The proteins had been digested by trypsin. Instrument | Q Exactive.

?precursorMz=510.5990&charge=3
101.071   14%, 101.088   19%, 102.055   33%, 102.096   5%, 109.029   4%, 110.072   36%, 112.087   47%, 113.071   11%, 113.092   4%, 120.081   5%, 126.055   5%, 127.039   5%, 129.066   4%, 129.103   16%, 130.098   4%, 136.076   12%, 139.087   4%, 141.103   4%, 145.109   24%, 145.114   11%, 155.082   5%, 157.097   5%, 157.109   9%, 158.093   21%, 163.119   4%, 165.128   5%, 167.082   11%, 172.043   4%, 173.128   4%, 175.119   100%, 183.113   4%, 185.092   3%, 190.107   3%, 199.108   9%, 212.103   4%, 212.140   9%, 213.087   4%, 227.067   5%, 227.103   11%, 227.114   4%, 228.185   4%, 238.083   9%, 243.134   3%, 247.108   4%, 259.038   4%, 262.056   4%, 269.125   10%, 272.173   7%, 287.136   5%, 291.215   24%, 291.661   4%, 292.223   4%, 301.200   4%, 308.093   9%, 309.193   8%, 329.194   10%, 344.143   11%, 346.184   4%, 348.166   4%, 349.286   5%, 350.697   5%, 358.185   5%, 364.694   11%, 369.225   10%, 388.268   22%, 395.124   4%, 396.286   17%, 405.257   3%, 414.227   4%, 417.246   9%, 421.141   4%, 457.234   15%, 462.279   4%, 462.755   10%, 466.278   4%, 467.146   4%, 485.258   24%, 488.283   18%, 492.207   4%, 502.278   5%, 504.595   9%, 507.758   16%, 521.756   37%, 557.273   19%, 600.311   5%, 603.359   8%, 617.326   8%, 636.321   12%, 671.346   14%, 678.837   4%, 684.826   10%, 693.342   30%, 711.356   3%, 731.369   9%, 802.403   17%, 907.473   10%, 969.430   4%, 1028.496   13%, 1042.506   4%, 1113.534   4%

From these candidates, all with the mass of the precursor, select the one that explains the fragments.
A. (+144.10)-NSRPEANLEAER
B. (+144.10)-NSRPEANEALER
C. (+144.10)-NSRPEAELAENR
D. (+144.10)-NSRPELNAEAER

B - (+144.10)-NSRPEANEALER. Tally of matched b and y ions: 10 for A, 15 for B, 8 for C and 7 for D.

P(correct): 99%
Fragment matches:
immonium E: 102.055
immonium R-NH3: 112.087
immonium R-NH3 iso1: 113.092
intact tag: 145.109
y1-H2O: 157.109
y1-NH3: 158.093
y1: 175.119
b3-NH3(2+): 243.134
y2-NH3: 287.136
b4-NH3(2+): 291.661
b2: 346.184
b5(2+): 364.694
y3: 417.246
b7(2+): 457.234
b3-NH3: 485.258
y4: 488.283
prec-H2O(3+): 504.595
b8(2+): 521.756
b9(2+): 557.273
y5: 617.326
y11(2+): 636.321
b5-NH3: 711.356
y6: 731.369
y7: 802.403
y9: 1028.496
b8: 1042.506
b9: 1113.534